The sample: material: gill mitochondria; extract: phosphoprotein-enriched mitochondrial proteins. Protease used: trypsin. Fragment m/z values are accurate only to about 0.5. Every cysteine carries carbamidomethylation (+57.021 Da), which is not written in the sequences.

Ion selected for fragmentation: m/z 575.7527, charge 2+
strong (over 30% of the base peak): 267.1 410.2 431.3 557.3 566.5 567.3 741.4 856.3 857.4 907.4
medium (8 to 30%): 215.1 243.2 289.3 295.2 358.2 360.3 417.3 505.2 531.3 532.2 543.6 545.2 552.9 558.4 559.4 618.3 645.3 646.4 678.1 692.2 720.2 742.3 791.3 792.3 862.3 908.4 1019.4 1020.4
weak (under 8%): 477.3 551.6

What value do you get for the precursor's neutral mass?
First m/z − 1.00728, then × 2: 1149.491 Da.

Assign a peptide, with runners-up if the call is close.
MYDYFAANR (very high, 99%)

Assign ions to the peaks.
a(2): 267.1
y(2): 289.3
b(2): 295.2
y(3): 360.3
b(3): 410.2
y(4): 431.3
a(4): 545.2
precursor-H2O^2: 566.5
b(5): 720.2
y(6): 741.4
y(6)+i: 742.3
b(6): 791.3
y(7): 856.3
y(7)+i: 857.4
b(7): 862.3
y(8): 1019.4
y(8)+i: 1020.4

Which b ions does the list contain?
b2, b3, b5, b6 and b7.

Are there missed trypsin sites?
No missed cleavages.

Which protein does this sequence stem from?
DUF393 domain-containing protein (A0A8W8ND04), residues 130 to 138; the same sequence is also encoded elsewhere (other genes: 1).

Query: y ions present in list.
y2, y3, y4, y6, y7 and y8.